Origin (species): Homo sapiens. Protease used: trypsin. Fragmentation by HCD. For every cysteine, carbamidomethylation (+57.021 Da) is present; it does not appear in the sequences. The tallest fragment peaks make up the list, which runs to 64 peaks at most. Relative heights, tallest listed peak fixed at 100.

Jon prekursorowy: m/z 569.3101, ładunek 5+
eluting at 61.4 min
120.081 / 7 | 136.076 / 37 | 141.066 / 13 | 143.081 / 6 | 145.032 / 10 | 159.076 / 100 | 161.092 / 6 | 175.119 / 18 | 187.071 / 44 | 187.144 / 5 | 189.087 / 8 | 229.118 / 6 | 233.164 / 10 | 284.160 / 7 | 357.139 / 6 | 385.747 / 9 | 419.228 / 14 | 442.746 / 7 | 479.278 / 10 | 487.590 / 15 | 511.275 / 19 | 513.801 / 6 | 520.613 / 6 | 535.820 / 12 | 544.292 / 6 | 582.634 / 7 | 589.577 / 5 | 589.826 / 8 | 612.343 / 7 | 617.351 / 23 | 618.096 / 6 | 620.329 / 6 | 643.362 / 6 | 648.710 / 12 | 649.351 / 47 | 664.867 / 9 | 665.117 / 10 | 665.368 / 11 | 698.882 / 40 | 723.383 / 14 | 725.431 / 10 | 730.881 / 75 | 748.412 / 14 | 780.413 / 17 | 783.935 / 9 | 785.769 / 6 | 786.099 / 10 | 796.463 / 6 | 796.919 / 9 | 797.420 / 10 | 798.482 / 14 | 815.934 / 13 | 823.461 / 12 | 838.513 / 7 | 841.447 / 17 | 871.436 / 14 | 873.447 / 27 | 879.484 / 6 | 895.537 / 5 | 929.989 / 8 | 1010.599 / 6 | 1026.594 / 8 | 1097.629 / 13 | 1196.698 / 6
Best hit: DASTLIRQVLDAVYYLHRM[Oxidation]GIVHR
P(correct): 0.99
Modified residues: oxidation on M19; Theoretical neutral mass: 2841.5072 Da; Backbone bonds with an ion: 12 of 23; Source protein: Calcium/calmodulin-dependent protein kinase type 1D (CAMK1D, Q8IU85); Location: 120-143
Marked peaks: {"immonium Y": 136.076, "a2": 159.076, "internal ST-28": 161.092, "y1": 175.119, "b2": 187.071, "internal ST": 189.087, "internal LD": 229.118, "b4-18": 357.139, "y7^2+": 442.746, "y8-64^2+": 479.278, "y11^3+": 487.590, "y8^2+": 511.275, "y12^3+": 520.613, "y13^3+": 544.292, "y14^3+": 582.634, "y10-64^2+": 617.351, "y15^3+": 620.329, "y10^2+": 649.351, "y11-64^2+": 698.882, "y11^2+": 730.881, "y12-64^2+": 748.412, "y12^2+": 780.413, "y13-64^2+": 783.935, "y19^3+": 785.769, "y19^3+ M+1": 786.099, "y13^2+": 815.934, "y20^3+": 823.461, "y14-64^2+": 841.447, "y14^2+": 873.447, "y15^2+": 929.989, "b10": 1097.629}